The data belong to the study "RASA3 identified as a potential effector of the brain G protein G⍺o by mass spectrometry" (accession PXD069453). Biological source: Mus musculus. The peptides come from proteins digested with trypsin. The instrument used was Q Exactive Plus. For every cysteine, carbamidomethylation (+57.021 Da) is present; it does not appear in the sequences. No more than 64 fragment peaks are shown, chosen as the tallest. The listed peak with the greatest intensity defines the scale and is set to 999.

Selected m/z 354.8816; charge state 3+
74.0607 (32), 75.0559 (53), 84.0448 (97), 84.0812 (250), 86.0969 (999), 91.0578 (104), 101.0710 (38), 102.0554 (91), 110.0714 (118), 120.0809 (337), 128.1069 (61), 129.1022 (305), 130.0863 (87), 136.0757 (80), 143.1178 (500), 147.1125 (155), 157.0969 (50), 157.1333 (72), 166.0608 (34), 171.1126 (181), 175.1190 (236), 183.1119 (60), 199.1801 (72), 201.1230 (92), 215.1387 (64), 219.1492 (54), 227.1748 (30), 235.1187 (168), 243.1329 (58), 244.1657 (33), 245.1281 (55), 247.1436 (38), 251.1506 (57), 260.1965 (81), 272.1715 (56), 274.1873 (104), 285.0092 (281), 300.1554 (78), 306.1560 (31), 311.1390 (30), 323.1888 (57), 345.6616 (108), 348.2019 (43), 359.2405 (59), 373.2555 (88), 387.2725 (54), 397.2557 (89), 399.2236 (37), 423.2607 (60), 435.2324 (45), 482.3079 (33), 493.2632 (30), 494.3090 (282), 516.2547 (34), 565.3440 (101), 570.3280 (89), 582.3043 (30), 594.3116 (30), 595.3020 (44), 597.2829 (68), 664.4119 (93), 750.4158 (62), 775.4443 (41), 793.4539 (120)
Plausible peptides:
  VGIEVAPHLK	secure, 99%
Modifications: none; Elemental formula: C49H83N13O13; Calculated monoisotopic mass: 1061.6233 Da; Precursor error: -0.3 ppm; Matched intensity: 45%; Backbone bonds with an ion: 8 of 9; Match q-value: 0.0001; Source protein: VPS35 endosomal protein-sorting factor-like (Vps35l, Q8BWQ6); Location: 342-351; Precursor neutral mass: 1061.623 Da; Stretches of unproven order: V1-G2
Peaks accounted for: 74.0607 y1^2; 84.0448 imm(E-H2O); 84.0812 imm(K-NH3); 86.0969 imm(L/I); 102.0554 imm(E); 110.0714 imm(H); 129.1022 a2; 130.0863 y1-NH3; 147.1125 y1; 157.0969 b2; 260.1965 y2; 300.1554 internal GIE; 306.1560 internal APH; 348.2019 internal PHL; 397.2557 y3; 399.2236 b4; 494.3090 y4; 565.3440 y5; 664.4119 y6; 775.4443 y7-H2O; 793.4539 y7